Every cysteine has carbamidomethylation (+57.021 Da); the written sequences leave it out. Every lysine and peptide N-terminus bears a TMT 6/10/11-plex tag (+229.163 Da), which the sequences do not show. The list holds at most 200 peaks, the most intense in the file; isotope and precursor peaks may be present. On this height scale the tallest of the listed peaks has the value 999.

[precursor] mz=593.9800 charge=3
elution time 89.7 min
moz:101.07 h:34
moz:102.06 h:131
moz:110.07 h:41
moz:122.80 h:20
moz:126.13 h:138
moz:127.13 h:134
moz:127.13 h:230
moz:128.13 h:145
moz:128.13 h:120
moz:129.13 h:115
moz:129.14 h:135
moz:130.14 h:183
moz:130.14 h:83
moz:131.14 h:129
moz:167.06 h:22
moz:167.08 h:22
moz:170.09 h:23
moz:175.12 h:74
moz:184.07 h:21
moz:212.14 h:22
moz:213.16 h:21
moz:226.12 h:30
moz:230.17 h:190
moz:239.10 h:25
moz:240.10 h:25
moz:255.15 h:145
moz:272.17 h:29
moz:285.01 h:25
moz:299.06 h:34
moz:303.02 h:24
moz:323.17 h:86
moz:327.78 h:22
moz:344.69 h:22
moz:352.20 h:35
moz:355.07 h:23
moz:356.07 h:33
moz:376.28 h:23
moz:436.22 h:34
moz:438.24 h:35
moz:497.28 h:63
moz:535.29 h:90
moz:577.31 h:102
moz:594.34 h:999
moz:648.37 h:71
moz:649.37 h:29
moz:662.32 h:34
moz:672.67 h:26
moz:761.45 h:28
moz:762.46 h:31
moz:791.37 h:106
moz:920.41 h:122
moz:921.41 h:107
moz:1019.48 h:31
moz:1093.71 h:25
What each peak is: 175.12 -> y(1); 436.22 -> y(4); 535.29 -> y(5); 648.37 -> y(6); 761.45 -> y(7); 662.32 -> b(4); 791.37 -> b(5); 920.41 -> b(6); 1019.48 -> b(7); 102.06 -> imm(E); 230.17 -> whole tag; 126.13 -> reporter; 127.13 -> reporter; 127.13 -> reporter; 128.13 -> reporter; 128.13 -> reporter; 129.13 -> reporter; 129.14 -> reporter; 130.14 -> reporter; 130.14 -> reporter; 131.14 -> reporter; 649.37 -> y(6) M+1; 921.41 -> b(6) M+1
Best candidate: SESEEEVLLVSSSR - secure, 99%
Calculated monoisotopic mass: 1778.9101 Da
Intensity explained: 54%
Backbone bonds with an ion: 8 of 13
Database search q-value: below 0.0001
Source protein: Diphosphoinositol polyphosphate phosphohydrolase 1 (Nudt3, Q9JI46)
Location: 28-41
Species: Mus musculus
Residues the ladder does not order: S1-E4

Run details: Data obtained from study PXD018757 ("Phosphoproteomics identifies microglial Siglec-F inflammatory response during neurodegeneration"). This sample is of Mus musculus origin. Sample details: method: TMT labelled, phosphopeptide enrichment, LC-MS/MS. Proteolysis was carried out with trypsin. Fragmented using HCD.